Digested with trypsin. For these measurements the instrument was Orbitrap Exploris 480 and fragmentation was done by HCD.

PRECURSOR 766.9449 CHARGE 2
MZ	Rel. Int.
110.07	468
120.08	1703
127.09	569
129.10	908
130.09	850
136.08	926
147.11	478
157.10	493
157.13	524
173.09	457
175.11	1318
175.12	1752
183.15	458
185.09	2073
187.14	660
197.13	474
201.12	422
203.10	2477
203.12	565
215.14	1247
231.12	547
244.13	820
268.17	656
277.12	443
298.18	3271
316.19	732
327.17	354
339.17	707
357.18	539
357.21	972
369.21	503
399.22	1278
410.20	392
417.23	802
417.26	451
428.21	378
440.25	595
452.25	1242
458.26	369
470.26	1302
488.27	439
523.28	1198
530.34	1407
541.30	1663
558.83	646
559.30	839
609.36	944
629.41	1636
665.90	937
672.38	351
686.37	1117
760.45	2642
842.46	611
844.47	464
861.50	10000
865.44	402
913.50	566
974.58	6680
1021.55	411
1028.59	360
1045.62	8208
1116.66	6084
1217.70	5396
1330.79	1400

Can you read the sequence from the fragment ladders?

The precursor ion at m/z 766.9449 carries charge 2+, so its neutral mass is 1531.875 Da.

With water plus a proton (19.018) as the starting point, the y ladder from the C-terminus reads:
y1 175.12: +156.10 = R
y3 417.26: +242.14 = tentatively E + L/I, or K + N, order unknown
y4 530.34: +113.08 = L/I
y5 629.41: +99.07 = V
y6 760.45: +131.04 = M
y7 861.50: +101.05 = T
y8 974.58: +113.08 = L/I
y9 1045.62: +71.04 = A
y11 1217.70: +172.08 = tentatively A + T, order unknown
y12 1330.79: +113.09 = L/I
The gap from the last y ion to the whole peptide (MH+) is 202.09, which corresponds to tentatively A + M, or T + T, order unknown

b ladder, read from the N-terminal end, beginning with a proton (1.007):
b2 203.10: +202.09 = tentatively A + M, or T + T, order unknown
b3 316.19: +113.09 = L/I
b5 488.27: +172.08 = tentatively A + T, order unknown
b6 559.30: +71.03 = A

So far the sequence reads <202.09>L<172.08>ALTMVL<242.14>R, with masses in place of the unread parts. I and L are not distinguished.

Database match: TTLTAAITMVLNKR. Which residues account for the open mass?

202.09 Da is TT, whose residues add up to 202.095.
172.08 Da is TA, whose residues add up to 172.085.
242.14 Da is NK, whose residues add up to 242.138.
The peptide's calculated mass is 1531.876 Da.

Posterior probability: 99%
Marked peaks:
175.12	y1
417.26	y3
530.34	y4
629.41	y5
760.45	y6
861.50	y7
974.58	y8
1045.62	y9
558.83	y10²⁺
1217.70	y11
609.36	y11²⁺
1330.79	y12
665.90	y12²⁺
203.10	b2
316.19	b3
488.27	b5
559.30	b6
844.47	y7-NH3
1028.59	y9-NH3
185.09	b2-H2O
298.18	b3-H2O
399.22	b4-H2O
470.26	b5-H2O
541.30	b6-H2O
175.11	a2
173.09	int(TA)
187.14	int(TL-CO)
197.13	int(TL-H2O)
203.12	int(MV-CO)
215.14	int(TL)
231.12	int(MV)
244.13	int(TAA)
357.21	int(LTAA)